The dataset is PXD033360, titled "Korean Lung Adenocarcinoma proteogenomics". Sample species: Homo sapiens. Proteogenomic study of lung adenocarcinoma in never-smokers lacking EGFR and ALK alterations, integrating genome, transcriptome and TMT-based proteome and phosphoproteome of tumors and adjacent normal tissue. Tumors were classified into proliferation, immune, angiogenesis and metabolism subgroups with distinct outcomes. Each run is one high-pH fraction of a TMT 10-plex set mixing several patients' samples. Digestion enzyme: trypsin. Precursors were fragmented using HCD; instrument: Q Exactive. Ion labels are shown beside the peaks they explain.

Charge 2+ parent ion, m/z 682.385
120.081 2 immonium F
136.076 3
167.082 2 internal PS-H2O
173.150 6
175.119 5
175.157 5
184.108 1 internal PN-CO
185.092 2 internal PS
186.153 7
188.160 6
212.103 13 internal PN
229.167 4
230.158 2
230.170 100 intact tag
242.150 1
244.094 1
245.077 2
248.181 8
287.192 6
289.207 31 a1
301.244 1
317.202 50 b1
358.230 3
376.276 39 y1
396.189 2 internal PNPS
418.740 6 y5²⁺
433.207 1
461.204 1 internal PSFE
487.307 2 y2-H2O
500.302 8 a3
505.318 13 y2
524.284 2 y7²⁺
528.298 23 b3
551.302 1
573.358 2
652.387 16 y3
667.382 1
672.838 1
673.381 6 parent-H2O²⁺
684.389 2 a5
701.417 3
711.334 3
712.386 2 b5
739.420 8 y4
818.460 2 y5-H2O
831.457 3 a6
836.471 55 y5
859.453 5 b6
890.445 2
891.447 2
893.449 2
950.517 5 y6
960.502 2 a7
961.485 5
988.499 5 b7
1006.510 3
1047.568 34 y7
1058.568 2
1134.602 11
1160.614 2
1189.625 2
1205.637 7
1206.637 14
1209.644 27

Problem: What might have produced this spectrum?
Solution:
- [+229.1629]-SPNPSFEK[+229.1629] | confident